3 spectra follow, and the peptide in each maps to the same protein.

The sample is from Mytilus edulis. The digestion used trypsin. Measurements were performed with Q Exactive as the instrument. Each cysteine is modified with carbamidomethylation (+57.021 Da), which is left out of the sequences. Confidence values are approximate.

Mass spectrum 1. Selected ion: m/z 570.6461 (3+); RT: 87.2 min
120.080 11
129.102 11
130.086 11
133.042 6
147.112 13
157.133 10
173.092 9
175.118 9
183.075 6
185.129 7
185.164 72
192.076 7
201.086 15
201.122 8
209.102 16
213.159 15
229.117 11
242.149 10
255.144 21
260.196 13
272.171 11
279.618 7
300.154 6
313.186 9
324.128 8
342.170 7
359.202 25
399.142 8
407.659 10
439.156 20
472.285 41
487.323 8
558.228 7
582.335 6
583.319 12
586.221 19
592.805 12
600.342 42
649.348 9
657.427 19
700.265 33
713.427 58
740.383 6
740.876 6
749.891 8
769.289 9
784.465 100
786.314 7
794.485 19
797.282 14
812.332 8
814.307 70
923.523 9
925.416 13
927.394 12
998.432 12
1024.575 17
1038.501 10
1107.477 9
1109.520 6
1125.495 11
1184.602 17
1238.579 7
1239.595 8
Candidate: LVEALCTEHGINLLK, 99%
Fragment assignments:
- y1, 147.112
- y2, 260.196
- y4, 487.323
- y6, 657.427
- y7, 794.485
- y8, 923.523
- y9, 1024.575
- y10, 1184.602
- y10²⁺, 592.805
- y11²⁺, 649.348
- b2, 213.159
- y1-H2O, 129.102
- y1-NH3, 130.086
- y13-H2O²⁺, 740.383
- y13-NH3²⁺, 740.876
- a2, 185.164
- int VEA, 300.154
- int EHG, 324.128
- immonium C(cam), 133.042

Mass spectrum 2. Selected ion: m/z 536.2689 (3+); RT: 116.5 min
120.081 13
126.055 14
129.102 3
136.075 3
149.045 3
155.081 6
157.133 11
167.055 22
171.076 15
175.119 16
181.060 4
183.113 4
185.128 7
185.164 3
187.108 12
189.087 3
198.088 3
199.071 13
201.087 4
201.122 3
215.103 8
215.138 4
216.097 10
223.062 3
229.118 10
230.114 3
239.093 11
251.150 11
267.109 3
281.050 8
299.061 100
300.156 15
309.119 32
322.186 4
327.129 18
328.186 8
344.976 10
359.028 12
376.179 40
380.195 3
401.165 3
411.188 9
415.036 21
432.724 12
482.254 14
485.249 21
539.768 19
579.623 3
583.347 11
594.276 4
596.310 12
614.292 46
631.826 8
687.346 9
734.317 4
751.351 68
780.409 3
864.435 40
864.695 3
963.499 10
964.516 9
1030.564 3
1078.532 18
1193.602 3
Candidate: ESQALDVLHEYFR, 99%
Fragment assignments:
- y1, 175.119
- y2, 322.186
- y3, 485.249
- y4, 614.292
- y5, 751.351
- y5²⁺, 376.179
- y6, 864.435
- y6²⁺, 432.724
- y7, 963.499
- y7²⁺, 482.254
- y8, 1078.532
- y8²⁺, 539.768
- y9²⁺, 596.310
- y10²⁺, 631.826
- y5-NH3, 734.317
- y11-NH3²⁺, 687.346
- b2-H2O, 199.071
- b3-H2O, 327.129
- a2, 189.087
- int AL-CO, 157.133
- int AL, 185.128
- int DV-CO, 187.108
- int SQ-H2O, 198.088
- int LD-CO, 201.122
- int DV, 215.103
- int SQ, 216.097
- int LD, 229.118
- int LH, 251.150
- int HE, 267.109
- int ALD, 300.156
- int LDV, 328.186
- immonium F, 120.081
- immonium Y, 136.075

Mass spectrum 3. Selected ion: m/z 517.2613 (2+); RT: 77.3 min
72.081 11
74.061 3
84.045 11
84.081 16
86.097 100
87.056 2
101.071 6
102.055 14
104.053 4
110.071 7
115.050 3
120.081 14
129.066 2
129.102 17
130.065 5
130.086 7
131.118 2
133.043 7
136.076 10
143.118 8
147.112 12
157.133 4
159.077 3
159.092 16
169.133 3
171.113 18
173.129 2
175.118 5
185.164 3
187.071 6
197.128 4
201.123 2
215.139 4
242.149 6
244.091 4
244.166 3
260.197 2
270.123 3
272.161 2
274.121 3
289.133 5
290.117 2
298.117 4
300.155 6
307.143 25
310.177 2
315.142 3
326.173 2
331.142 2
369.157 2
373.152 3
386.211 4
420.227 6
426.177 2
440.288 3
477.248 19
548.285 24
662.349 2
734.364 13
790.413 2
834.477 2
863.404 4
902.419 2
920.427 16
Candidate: LGEWAGLCK, 99%
Fragment assignments:
- y1, 147.112
- y2, 307.143
- y3, 420.227
- y4, 477.248
- y5, 548.285
- y6, 734.364
- y7, 863.404
- y8, 920.427
- b2, 171.113
- b3, 300.155
- y1-H2O, 129.102
- y1-NH3, 130.086
- y2-H2O, 289.133
- y2-NH3, 290.117
- y8-H2O, 902.419
- a2, 143.118
- a3, 272.161
- int AG-CO, 101.071
- int AG, 129.066
- int GE-CO, 159.077
- int GE, 187.071
- int AGL, 242.149
- int LC, 274.121
- int WAG, 315.142
- int GLC, 331.142
- int GEW, 373.152
- immonium E-H2O, 84.045
- immonium K-NH3, 84.081
- immonium L/I, 86.097
- immonium E, 102.055
- immonium C(cam), 133.043
- immonium W, 159.092

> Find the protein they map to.
40S ribosomal protein S12 (MEDL_8657, A0A8S3QDN3).

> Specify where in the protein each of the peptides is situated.
LVEALCTEHGINLLK (131-145), LGEWAGLCK (152-160), ESQALDVLHEYFR (184-196).

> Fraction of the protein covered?
A total of 37 of 199 residues (19%).